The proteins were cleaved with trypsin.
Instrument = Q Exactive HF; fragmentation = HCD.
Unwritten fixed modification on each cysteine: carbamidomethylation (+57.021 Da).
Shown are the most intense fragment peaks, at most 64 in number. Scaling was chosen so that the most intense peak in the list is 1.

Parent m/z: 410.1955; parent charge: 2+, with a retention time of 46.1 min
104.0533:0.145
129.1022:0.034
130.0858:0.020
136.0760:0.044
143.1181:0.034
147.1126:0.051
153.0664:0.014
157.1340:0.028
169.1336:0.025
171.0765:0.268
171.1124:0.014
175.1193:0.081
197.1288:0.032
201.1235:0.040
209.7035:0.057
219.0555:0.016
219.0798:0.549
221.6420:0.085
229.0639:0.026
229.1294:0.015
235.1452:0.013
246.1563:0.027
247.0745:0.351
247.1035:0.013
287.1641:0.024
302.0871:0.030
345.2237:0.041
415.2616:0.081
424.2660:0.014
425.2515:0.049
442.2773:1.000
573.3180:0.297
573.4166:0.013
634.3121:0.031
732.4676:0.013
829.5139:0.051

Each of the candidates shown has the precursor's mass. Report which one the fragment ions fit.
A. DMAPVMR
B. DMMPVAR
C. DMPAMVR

B
Compare the matched b and y ions: 4 for A, 8 for B and 4 for C.

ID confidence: secure
Peak assignments:
- 175.1193: y1
- 246.1563: y2
- 345.2237: y3
- 442.2773: y4
- 221.6420: y4^2
- 573.3180: y5
- 287.1641: y5^2
- 247.0745: b2
- 229.1294: y2-NH3
- 424.2660: y4-H2O
- 425.2515: y4-NH3
- 229.0639: b2-H2O
- 219.0798: a2
- 143.1181: int(VA-CO)
- 169.1336: int(PV-CO)
- 171.1124: int(VA)
- 197.1288: int(PV)
- 104.0533: Imm-M